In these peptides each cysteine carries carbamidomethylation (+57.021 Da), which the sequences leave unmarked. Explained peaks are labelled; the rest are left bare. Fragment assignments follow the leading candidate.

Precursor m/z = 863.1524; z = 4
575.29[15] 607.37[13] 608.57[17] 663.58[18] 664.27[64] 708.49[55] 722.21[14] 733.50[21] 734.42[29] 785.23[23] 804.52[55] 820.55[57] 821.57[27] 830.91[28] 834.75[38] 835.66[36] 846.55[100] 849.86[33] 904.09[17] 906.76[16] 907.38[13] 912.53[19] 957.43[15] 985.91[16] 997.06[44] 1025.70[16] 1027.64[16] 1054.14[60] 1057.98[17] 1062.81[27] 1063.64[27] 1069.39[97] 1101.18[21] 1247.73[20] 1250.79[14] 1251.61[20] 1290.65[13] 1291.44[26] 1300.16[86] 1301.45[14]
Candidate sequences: no reliable match
Precursor neutral mass: 3448.580 Da

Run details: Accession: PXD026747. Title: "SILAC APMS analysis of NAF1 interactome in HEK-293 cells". The sample was prepared from Homo sapiens. Recorded for this sample: strain: Flp-In T-REx 293; material: cells; time: 3 h induction. Protease used: trypsin. Data were collected on LTQ Orbitrap Elite. Fragment tolerance: 0.5 m/z.